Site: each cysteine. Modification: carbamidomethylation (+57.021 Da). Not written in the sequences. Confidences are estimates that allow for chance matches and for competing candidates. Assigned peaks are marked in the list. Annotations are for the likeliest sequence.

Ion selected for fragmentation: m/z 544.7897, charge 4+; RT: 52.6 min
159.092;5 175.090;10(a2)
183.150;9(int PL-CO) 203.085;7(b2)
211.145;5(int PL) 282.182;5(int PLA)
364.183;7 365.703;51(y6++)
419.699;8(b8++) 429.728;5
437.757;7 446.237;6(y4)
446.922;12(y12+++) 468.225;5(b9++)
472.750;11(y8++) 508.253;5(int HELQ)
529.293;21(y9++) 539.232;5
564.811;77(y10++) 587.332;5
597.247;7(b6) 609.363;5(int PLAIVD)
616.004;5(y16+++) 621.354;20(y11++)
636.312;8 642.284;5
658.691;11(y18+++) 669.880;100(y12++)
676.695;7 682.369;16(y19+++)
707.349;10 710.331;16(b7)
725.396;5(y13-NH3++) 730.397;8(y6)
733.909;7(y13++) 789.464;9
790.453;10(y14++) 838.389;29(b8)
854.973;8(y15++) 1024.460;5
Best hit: MAAGHELQPLAIVDQRPSSR, 99%
PTMs: none
Backbone bonds with an ion: 13 of 19
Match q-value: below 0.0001
Protein: Gap junction protein (Gja1, Q80Z93)
Position in protein: 347-366
Species: Cricetulus griseus
Neutral mass: 2175.130 Da
Order not shown by the fragments: A3-G4, V13-D14, Q15-R16, P17-R20

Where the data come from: The material is from Cricetulus griseus. Sample details: strain: CHO-K1GS (non-antibody producing); material: cell pellet; medium: CD FortiCHO with 4 mM L-glutamine; treatment: cycloheximide before harvest; dose: 100 µg/ml for 5 min; time: 96 h (exponential phase). The peptides come from proteins digested with trypsin. Spectra were acquired by HCD fragmentation; the instrument was Orbitrap Eclipse.